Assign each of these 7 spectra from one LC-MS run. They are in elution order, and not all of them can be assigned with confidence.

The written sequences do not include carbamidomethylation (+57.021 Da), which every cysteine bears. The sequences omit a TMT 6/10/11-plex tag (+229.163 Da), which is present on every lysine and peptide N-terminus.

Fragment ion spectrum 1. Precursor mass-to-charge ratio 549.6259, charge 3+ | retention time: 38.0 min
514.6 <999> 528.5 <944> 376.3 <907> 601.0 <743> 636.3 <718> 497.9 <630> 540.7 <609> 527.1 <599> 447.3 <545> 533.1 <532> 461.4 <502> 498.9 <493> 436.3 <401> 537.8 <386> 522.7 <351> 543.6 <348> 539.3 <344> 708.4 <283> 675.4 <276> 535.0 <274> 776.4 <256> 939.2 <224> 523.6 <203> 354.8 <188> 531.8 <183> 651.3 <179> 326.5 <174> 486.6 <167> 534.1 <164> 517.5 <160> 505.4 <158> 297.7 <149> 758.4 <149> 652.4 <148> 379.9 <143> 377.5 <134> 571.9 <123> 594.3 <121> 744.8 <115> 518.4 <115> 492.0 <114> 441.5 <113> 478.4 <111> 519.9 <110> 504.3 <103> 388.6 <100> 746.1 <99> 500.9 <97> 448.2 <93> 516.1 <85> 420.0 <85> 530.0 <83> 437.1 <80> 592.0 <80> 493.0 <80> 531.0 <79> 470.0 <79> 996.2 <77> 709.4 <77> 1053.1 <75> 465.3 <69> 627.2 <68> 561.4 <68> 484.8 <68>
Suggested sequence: GGTMVTYGGM(+15.99)AK 0.99
Peak labels: y1+ (376.3) | y2+ (447.3) | y3+ (594.3) | y3++ (297.7) | y4+ (651.3) | y5+ (708.4) | y5++ (354.8) | y6++ (436.3) | y7++ (486.6) | b5+ (675.4) | b6+ (776.4) | b6++ (388.6) | b9++ (527.1) | b10++ (601.0) | b11++ (636.3) | b6-H2O+ (758.4) | b6-H2O++ (379.9) | b7-H2O++ (461.4) | b10-H2O++ (592.0) | b11-H2O++ (627.2) | precursor-H2O+++ (543.6) | y1+ 13C (377.5) | y2+ 13C (448.2) | y5+ 13C (709.4)

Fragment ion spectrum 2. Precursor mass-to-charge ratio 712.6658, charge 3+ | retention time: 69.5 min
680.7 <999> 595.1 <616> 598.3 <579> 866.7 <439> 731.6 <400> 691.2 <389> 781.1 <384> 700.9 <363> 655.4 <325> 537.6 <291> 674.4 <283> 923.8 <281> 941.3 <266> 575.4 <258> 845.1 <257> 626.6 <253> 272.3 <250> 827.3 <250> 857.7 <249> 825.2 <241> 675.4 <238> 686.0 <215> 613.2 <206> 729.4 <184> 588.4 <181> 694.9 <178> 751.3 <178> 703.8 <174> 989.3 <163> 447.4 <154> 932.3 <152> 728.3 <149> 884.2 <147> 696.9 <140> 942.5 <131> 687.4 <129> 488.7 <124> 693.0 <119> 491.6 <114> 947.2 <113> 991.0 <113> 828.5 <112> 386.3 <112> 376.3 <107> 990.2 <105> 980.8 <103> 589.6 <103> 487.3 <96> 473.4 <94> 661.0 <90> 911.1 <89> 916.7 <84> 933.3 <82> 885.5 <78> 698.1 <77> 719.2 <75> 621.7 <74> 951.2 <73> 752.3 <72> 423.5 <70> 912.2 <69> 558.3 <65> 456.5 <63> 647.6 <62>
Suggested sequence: no confident match

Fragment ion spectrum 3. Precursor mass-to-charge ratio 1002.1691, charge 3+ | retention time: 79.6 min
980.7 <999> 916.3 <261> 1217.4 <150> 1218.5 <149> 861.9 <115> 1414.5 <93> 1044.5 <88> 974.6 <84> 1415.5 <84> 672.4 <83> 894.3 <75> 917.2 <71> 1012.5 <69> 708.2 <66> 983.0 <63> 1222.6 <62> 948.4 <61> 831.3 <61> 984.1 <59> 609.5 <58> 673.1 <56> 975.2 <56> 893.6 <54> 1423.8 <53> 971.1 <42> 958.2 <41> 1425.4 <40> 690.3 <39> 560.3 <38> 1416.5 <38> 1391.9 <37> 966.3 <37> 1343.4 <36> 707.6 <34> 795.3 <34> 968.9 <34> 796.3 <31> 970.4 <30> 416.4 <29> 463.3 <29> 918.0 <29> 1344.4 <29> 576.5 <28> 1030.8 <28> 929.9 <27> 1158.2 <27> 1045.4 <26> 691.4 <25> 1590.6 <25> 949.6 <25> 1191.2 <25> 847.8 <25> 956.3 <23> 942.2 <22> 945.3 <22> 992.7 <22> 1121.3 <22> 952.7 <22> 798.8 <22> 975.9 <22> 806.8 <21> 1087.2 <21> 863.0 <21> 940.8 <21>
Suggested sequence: no peptide assigned

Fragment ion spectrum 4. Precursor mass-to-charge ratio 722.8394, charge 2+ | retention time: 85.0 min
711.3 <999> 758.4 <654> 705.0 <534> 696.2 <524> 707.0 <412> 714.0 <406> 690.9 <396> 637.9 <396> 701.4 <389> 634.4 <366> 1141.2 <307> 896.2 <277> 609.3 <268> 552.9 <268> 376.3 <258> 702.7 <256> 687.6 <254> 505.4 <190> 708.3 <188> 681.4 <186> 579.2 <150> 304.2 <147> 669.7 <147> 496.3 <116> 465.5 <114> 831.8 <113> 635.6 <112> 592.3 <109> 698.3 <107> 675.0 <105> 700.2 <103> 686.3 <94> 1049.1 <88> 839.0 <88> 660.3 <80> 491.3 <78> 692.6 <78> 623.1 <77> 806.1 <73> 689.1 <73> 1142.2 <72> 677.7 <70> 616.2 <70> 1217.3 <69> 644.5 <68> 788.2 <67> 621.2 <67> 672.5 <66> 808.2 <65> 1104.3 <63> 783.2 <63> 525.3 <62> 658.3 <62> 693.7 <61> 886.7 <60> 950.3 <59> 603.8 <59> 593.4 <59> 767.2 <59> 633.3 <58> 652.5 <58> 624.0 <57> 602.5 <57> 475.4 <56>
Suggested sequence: none found

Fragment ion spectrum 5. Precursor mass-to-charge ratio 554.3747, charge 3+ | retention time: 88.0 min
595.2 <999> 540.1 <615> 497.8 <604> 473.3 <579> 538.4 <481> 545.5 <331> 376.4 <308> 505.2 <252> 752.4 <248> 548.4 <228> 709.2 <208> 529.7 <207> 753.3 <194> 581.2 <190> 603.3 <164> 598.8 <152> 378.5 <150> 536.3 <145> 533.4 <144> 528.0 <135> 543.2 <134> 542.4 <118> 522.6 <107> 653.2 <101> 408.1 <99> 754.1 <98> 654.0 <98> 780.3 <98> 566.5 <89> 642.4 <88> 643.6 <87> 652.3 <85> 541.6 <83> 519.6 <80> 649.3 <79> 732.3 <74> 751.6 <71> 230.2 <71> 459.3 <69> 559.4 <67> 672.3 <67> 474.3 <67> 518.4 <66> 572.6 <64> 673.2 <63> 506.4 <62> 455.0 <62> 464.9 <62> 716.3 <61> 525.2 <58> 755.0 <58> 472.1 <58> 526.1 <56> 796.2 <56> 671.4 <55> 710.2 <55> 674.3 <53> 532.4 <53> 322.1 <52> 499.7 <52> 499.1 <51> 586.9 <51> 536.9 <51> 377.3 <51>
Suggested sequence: unknown

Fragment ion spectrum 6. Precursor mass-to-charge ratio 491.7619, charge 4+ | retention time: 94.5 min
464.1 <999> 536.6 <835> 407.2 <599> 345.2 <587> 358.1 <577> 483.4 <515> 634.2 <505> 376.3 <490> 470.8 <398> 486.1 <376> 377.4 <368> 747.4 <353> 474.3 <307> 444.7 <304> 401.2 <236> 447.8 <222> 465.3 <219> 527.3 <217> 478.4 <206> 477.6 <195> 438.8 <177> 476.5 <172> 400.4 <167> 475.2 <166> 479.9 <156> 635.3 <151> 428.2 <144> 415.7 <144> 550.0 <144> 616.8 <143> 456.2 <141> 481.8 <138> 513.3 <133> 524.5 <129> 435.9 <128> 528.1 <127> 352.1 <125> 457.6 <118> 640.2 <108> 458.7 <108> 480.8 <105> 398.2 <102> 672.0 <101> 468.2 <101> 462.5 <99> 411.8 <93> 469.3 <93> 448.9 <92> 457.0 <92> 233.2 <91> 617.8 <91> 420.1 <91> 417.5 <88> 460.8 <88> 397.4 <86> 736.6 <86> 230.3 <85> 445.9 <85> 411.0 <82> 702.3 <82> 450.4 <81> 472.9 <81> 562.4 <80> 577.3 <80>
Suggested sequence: no reliable match

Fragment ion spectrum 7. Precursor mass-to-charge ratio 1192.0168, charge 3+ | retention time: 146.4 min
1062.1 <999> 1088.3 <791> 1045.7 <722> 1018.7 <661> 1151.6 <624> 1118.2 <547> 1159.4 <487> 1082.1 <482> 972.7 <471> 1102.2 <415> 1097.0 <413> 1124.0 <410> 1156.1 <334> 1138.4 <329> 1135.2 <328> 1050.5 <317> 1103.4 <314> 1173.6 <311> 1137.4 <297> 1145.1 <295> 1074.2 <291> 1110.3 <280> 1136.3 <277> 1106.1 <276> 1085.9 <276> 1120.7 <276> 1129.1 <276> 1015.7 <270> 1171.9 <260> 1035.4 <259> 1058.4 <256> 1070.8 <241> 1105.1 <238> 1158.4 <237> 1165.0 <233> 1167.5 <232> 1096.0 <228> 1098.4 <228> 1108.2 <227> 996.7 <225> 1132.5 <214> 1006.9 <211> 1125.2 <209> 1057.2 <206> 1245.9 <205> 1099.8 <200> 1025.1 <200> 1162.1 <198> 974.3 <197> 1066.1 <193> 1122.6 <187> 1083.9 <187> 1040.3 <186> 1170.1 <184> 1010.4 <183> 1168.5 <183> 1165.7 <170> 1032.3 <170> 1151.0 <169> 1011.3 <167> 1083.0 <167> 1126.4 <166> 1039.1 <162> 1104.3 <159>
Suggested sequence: unassigned

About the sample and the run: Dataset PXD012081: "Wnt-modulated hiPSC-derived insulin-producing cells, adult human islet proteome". The sample was prepared from Homo sapiens. Conditions of this sample: run type: fraction series; material: hiPSC-derived pancreatic endocrine cells and adult pancreatic islets (mixed in TMT pool); extract: basic pH reversed-phase peptide fraction. Digestion: trypsin. Note that the data were acquired on Orbitrap Fusion with CID fragmentation. The fragment scans are low resolution (about ±0.5 m/z).